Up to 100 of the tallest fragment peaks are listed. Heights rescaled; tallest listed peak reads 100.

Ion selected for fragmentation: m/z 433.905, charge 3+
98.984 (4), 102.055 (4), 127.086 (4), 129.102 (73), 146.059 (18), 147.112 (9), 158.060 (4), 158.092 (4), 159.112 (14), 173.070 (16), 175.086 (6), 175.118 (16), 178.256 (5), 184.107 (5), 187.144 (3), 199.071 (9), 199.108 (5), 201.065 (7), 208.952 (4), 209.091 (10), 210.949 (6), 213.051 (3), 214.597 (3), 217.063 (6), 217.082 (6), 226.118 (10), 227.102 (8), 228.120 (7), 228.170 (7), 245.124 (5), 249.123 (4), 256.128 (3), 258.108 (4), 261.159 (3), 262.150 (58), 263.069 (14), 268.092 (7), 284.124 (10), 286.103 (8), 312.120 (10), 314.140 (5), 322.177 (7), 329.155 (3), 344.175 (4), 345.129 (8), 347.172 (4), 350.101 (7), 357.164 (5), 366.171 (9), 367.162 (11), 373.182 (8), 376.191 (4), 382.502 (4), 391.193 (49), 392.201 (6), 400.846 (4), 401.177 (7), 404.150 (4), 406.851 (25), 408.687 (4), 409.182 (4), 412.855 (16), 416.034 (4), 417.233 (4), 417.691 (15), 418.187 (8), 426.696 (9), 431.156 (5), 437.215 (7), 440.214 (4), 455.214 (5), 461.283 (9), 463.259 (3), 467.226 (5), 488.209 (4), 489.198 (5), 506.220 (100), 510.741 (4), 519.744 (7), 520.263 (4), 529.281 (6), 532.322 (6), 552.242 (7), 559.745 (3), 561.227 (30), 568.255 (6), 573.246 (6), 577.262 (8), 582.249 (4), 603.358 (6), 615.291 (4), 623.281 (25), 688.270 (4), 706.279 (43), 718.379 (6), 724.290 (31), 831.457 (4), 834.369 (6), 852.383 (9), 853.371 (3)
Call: NKPEIDAATGRK
How sure: 0.90
Calculated monoisotopic mass: 1298.6943 Da | Explained intensity: 13% | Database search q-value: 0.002
Peak labels: 102.055 [E immonium] | 129.102 [y1-H2O] | 147.112 [y1] | 226.118 [b2-NH3] | 376.191 [b7-NH3 2+] | 461.283 [y4] | 529.281 [y10 2+] | 532.322 [y5] | 603.358 [y6] | 718.379 [y7] | 831.457 [y8]

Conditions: The sample: organism: Saccharomyces cerevisiae. The protease used was trypsin. Note that fragmentation was by HCD.